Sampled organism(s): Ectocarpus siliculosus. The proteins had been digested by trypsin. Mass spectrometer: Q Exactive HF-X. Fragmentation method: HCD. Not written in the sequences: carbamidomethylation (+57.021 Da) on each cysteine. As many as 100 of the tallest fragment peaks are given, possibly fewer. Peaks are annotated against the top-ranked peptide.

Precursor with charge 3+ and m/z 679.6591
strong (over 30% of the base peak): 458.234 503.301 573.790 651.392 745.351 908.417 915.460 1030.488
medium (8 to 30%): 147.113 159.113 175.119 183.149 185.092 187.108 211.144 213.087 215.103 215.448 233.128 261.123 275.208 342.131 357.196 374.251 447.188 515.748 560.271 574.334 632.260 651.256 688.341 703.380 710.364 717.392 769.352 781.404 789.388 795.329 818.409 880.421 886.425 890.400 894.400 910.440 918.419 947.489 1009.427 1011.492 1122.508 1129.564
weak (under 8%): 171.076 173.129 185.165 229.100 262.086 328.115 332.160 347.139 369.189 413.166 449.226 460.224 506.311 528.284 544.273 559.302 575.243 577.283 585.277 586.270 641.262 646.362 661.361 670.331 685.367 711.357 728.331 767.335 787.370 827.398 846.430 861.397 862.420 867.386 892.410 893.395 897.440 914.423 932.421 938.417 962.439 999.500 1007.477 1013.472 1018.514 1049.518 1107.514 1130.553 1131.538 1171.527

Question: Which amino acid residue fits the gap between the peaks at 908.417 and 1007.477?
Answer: The difference is 99.060, which corresponds to valine (V), residue mass 99.068.

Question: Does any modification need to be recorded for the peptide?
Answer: Negative.

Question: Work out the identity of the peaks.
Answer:
147.11 y1
183.15 a2
185.09 int. DP-CO
187.11 int. VD-CO
211.14 b2
213.09 int. DP
215.10 int. VD
229.10 int. PM
233.13 int. PY-CO
261.12 int. PY
275.21 y2
328.12 int. DPD
332.16 int. PYA
342.13 int. PDE
357.20 int. PMK
413.17 int. PDEA
447.19 int. PYAD
449.23 y8-H2O^2
458.23 y8^2
503.30 y4
515.75 y9^2
560.27 b5
574.33 y5
575.24 int. PYADQ
641.26 int. PDEAPM
685.37 y6-H2O
703.38 y6
728.33 b7-NH3
745.35 b7
818.41 y7
880.42 a8
890.40 b8-H2O
908.42 b8
915.46 y8
962.44 y17^2
1007.48 b9
1030.49 y9
1122.51 b10
1129.56 y10

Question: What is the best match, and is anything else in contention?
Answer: LPYADQGYVDPDEAPMKK
Probability: 99%

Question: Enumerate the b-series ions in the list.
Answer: b2, b5, b7, b8, b9 and b10.

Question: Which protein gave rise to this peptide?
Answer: Uncharacterized protein (Esi_0228_0036, D7FS75), residues 170 to 187.